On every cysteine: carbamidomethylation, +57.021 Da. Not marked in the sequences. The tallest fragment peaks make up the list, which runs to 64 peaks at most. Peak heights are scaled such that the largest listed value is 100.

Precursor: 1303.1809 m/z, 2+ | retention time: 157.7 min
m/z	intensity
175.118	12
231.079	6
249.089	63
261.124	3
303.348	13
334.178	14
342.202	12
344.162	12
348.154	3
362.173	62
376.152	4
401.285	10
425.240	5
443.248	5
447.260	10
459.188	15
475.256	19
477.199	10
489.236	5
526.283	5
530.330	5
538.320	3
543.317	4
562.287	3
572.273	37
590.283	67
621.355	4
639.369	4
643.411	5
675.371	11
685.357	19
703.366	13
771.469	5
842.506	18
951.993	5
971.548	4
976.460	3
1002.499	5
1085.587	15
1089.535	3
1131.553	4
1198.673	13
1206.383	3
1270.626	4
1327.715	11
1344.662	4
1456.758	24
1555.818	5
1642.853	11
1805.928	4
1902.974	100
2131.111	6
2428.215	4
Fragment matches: y1 at 175.118, b2-H2O at 231.079, b2 at 249.089, int. PY at 261.124, a3 at 334.178, int. LID at 342.202, b3-H2O at 344.162, int. PYS at 348.154, b3 at 362.173, y3 at 401.285, int. TLID at 443.248, a4 at 447.260, b4 at 475.256, int. DIPY at 489.236, b5-CH4SO at 526.283, y4 at 530.330, a5 at 562.287, b5-H2O at 572.273, b5 at 590.283, b6-CH4SO at 639.369, y5 at 643.411, a6 at 675.371, b6-H2O at 685.357, b6 at 703.366, y6 at 771.469, y7 at 842.506, y16^2 at 951.993, y8 at 971.548, y9 at 1085.587, y10 at 1198.673, y11 at 1327.715, y12 at 1456.758, y13 at 1555.818, y14 at 1642.853, y15 at 1805.928, y16 at 1902.974
Assignment: M(+15.99)TLIDIPYSVEELNT(+27.99)AQLELIR
ID confidence: 0.90
Mods: oxidation on M1 and formylation on T15
Formula: C115H189N27O39S
Error: +4.4 ppm
Share of listed intensity explained: 87%
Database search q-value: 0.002
Neutral mass: 2604.347 Da

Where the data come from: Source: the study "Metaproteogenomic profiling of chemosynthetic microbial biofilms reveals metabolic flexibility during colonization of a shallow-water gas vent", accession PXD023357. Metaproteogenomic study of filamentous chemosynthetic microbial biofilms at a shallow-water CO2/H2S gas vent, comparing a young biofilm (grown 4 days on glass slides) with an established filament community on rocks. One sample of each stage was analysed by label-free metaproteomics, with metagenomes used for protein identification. Sample details: organism: microbial mat metagenome (Epsilon- and Gammaproteobacteria); material: filamentous microbial biofilm; setting: shallow-water marine gas vent, about 3 m depth; extract: total protein, Laemmli buffer and urea, in-gel trypsin digest; method: label-free nanoLC-MS/MS, C18, Q Exactive HF, data-dependent acquisition. The protease here was trypsin.